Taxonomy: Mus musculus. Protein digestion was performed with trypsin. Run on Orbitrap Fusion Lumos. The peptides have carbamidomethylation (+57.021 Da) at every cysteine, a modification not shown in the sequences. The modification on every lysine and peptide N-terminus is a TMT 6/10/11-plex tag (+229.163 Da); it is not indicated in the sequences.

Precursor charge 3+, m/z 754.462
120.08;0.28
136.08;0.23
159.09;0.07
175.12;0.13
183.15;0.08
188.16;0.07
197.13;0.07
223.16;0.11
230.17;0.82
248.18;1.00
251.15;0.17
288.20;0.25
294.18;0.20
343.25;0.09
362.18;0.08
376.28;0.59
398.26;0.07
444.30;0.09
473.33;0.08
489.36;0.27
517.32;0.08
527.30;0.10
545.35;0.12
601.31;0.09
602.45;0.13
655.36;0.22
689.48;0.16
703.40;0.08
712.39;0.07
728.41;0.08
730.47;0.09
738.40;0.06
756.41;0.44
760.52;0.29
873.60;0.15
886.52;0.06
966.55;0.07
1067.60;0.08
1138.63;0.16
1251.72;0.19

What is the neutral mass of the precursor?
Evaluating 3 × (m/z − 1.00728) gives 2260.364 Da.

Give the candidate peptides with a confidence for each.
PAEQTPLTALHLASLIK (confidence 99%)

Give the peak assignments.
* 223.16 = internal LH-CO
* 230.17 = whole tag
* 251.15 = internal LH
* 376.28 = y1
* 398.26 = b2
* 489.36 = y2
* 527.30 = b3
* 602.45 = y3
* 655.36 = b4
* 689.48 = y4
* 728.41 = a5
* 738.40 = b5-H2O
* 756.41 = b5
* 760.52 = y5
* 873.60 = y6
* 966.55 = b7
* 1067.60 = b8
* 1138.63 = b9
* 1251.72 = b10

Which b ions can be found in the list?
b2, b3, b4, b5, b7, b8, b9 and b10.

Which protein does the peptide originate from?
Aldehyde dehydrogenase 1A1 (Aldh1a1, P24549), residues 194 to 210.

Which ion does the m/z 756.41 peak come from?
Ion b5 is the peak at m/z 756.41: the first 5 residues (PAEQT), charge 1+.

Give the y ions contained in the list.
y1, y2, y3, y4, y5 and y6.